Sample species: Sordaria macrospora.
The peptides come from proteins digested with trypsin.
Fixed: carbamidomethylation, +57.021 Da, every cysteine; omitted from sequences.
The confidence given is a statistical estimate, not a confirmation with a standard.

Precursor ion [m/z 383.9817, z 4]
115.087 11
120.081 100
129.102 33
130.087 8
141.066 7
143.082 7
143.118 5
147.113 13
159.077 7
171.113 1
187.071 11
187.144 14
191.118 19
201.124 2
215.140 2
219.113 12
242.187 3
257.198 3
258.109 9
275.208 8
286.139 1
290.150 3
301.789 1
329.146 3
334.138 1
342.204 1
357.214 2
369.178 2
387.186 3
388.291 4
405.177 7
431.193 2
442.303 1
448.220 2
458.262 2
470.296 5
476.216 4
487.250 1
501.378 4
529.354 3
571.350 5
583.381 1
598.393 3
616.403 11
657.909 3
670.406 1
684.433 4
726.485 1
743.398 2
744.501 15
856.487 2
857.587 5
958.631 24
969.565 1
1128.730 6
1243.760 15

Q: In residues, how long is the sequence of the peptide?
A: The peptide has 14 residues.

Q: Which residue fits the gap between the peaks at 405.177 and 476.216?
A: For a gap of 71.039, the match is alanine (A), with residue mass 71.037.

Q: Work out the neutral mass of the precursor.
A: The expression (m/z − 1.00728) × 4 evaluates to 1531.898 Da.

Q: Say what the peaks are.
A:
- int(AA-CO), 115.087
- imm. F, 120.081
- y1-H2O, 129.102
- y1-NH3, 130.087
- int(AA), 143.082
- int(AV-CO), 143.118
- y1, 147.113
- int(AD-CO), 159.077
- int(AV), 171.113
- int(AD), 187.071
- int(TL-CO), 187.144
- a2, 191.118
- int(VT), 201.124
- int(TL), 215.140
- b2, 219.113
- int(LK), 242.187
- y2-H2O, 257.198
- int(AAD), 258.109
- y2, 275.208
- int(DAV), 286.139
- b3, 290.150
- int(AADA), 329.146
- int(DII), 342.204
- int(LKD), 357.214
- int(DAVT), 387.186
- y3, 388.291
- b4, 405.177
- int(VTLK), 442.303
- a5, 448.220
- int(TLKD), 458.262
- int(LKDI), 470.296
- b5, 476.216
- y4, 501.378
- y9²⁺, 529.354
- y5-H2O, 598.393
- y5, 616.403
- y12²⁺, 657.909
- y6-H2O, 726.485
- y6, 744.501
- y7, 857.587
- y8, 958.631
- y10, 1128.730
- y11, 1243.760

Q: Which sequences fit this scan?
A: FAADAVTLKDIIKK
Match confidence: almost certain, 99%
Not ruled out: none